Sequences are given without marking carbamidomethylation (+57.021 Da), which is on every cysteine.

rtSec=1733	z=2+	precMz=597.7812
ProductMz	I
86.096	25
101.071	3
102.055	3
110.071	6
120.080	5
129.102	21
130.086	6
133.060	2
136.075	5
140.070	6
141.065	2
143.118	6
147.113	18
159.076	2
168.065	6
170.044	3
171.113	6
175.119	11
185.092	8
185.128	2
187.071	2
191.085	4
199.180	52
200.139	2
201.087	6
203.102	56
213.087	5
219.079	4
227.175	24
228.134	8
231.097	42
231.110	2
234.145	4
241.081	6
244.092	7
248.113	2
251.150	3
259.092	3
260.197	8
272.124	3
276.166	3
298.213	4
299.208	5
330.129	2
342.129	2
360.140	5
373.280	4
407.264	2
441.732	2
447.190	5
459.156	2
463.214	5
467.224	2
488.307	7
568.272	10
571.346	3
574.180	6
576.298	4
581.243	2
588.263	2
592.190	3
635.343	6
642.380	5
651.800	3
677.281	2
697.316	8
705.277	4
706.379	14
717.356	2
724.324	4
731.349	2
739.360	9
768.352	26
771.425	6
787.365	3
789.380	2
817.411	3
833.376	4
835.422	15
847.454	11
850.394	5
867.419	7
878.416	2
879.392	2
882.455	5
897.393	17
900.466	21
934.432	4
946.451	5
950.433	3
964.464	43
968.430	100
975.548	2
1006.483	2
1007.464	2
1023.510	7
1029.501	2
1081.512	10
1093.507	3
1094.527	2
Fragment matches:
86.096 → immonium L/I
102.055 → immonium E
129.102 → y1-H2O
130.086 → y1-NH3
147.113 → y1
203.102 → a2
213.087 → b2-H2O
231.097 → b2
260.197 → y2
330.129 → internal-EEA
342.129 → b3-H2O
360.140 → b3
373.280 → y3
447.190 → internal-AM[+15.9949]DI
488.307 → y4
571.346 → y5-CH4SO
635.343 → y5
642.380 → y6-CH4SO
706.379 → y6
771.425 → y7-CH4SO
817.411 → y7-H2O
835.422 → y7
900.466 → y8-CH4SO
946.451 → y8-H2O
964.464 → y8
1093.507 → y9
Suggested sequence: TEEEAM[+15.9949]DIIK, near certain
Mods: oxidation on M6
Chemical formula: C49H83N11O21S
Monoisotopic mass: 1193.5486 Da
Matched intensity: 40%
Measured neutral mass: 1193.548 Da
Another precursor seems to contribute: IIAEAETYER, charge 2, m/z 597.80; its peaks: y1 175.119, b2 227.175, b3 298.213, y3 467.224, y4 568.272, y5 697.316, y6 768.352, y7 897.393, y8 968.430, y9 1081.512

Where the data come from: Species: Prevotella intermedia ATCC 25611 = DSM 20706. Conditions of this sample: strain: ATCC 25611. Proteolysis was carried out with trypsin. Acquired on Orbitrap Fusion Lumos.